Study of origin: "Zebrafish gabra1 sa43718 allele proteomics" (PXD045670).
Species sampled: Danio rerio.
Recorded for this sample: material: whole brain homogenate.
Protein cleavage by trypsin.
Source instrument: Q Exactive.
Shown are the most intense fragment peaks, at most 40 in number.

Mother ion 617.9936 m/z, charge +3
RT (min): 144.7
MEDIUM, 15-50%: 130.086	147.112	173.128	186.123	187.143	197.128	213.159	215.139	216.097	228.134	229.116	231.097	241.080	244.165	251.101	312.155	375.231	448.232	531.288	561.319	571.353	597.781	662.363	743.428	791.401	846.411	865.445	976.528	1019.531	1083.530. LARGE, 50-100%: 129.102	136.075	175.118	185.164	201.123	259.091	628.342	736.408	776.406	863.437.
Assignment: LVIDTVQAM[Oxidation]EPHDVIR
Posterior probability: 90%
PTMs: oxidation on M9
Molecular formula: C80H134N22O26S
Precursor error: +1.6 ppm
Bonds covered: 5 of 15
Protein's organism: Danio rerio
Residues whose order the peaks leave open: L1-V2, I3-Q7, A8-M9, P11-I15
Annotation: 175.12 y1; 736.41 y6; 865.45 y7; 1083.53 y9; 213.16 b2; 597.78 y10-NH3++; 185.16 a2